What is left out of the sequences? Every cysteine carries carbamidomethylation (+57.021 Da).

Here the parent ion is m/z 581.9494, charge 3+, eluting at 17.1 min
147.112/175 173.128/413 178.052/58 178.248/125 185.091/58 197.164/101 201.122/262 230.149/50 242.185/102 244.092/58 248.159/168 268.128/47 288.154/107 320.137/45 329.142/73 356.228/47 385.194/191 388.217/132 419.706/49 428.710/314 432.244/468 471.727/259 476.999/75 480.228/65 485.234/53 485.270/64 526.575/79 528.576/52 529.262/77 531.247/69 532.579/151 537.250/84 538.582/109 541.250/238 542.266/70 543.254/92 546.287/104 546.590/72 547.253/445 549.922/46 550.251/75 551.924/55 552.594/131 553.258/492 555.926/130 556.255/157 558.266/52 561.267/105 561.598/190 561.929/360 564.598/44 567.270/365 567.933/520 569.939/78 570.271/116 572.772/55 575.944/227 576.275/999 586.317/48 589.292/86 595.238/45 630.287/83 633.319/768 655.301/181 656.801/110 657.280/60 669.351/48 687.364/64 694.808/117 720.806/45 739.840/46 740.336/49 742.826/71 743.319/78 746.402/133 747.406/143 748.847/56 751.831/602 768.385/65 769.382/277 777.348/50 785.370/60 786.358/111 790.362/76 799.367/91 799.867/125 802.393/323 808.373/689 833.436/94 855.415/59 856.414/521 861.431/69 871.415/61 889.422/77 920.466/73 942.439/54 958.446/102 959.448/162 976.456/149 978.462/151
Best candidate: unknown
Measured neutral mass: 1742.826 Da

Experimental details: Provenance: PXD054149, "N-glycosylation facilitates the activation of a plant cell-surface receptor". Species of origin: Arabidopsis thaliana. The sample: material: seedlings, MIK2-HA gel band; genotype: 35S::MIK2-HA overexpression; time: 2 weeks; medium: 1/2 MS plates; extract: anti-HA immunoprecipitation, in-gel trypsin digest. Digestion of the proteins employed trypsin. Precursors were fragmented using HCD; instrument: Orbitrap Fusion Lumos.